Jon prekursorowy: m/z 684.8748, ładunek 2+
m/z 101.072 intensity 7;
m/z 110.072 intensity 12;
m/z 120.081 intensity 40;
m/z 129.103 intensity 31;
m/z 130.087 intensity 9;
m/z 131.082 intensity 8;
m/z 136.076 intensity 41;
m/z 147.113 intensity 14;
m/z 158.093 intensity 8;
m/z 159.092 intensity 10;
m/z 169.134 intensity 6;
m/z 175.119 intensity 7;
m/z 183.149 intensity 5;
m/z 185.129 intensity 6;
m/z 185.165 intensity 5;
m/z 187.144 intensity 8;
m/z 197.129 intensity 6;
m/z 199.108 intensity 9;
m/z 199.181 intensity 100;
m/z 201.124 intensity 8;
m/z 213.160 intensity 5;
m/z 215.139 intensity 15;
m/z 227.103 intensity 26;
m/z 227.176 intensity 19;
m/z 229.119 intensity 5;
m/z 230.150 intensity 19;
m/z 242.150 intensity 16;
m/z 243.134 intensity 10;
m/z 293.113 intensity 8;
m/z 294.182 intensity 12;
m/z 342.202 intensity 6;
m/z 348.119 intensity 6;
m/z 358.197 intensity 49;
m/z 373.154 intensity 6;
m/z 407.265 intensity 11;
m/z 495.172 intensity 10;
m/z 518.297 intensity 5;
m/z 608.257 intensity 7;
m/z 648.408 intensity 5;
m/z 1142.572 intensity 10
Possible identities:
- LIDSYELQLFK 0.99
Theoretical neutral mass: 1367.7337 Da; Error: +1.0 ppm; Explained intensity: 65%; Cleavages seen: 6 of 10; Observed mass: 1367.735 Da
Interpreted peaks:
147.113: y1
294.182: y2
407.265: y3
648.408: y5
1142.572: y9
227.176: b2
342.202: b3
129.103: y1-H2O
130.087: y1-NH3
518.297: y4-NH3
199.181: a2
201.124: int(ID-CO)
215.139: int(EL-CO)
229.119: int(ID)
242.150: int(LQ)
243.134: int(EL)
293.113: int(YE)
495.172: int(DSYE)
101.072: imm. Q
120.081: imm. F
136.076: imm. Y

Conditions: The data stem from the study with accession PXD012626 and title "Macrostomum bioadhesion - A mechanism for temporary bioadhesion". Taxon: Macrostomum lignano. The sample: strain: DV1. Enzymatic digestion was performed using trypsin. Spectra were acquired by HCD fragmentation; the instrument was Q Exactive.